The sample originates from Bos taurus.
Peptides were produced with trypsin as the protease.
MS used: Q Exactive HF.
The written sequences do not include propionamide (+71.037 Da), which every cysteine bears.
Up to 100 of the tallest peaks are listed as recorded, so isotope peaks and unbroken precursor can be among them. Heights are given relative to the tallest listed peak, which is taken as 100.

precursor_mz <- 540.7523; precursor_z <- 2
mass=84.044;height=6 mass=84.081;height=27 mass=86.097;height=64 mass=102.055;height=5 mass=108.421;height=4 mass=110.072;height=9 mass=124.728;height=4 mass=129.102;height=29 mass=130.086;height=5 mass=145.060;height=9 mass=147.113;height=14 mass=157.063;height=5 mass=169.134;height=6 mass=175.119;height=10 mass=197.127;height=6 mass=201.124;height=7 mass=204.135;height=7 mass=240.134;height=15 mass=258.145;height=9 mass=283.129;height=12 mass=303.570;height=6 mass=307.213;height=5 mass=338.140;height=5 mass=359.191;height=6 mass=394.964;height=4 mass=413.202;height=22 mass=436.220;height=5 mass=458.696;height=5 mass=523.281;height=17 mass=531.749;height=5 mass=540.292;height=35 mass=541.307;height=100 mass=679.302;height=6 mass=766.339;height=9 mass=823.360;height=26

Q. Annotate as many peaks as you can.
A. 147.113 y1 +K, 204.135 y2 +G, 436.220 y4 +TM, 679.302 y6 +QD, 766.339 y7 +S, 823.360 y8 +G, 145.060 b2 +SG, 258.145 b3 +L, 129.102 y1-H2O, 130.086 y1-NH3, 240.134 b3-H2O, 531.749 prec-H2O^2, 84.044 Q-NH3 immonium, 84.081 K-NH3 immonium, 86.097 L/I immonium

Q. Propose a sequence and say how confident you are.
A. SGLGSQDTMGK (0.99)

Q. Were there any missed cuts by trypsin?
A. Missed cleavages: none.

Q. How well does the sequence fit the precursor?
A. The deviation from the calculated m/z of 540.7531 is -1.6 ppm.

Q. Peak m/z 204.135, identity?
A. m/z 204.135 is y2: the last 2 residues (GK), charge 1+.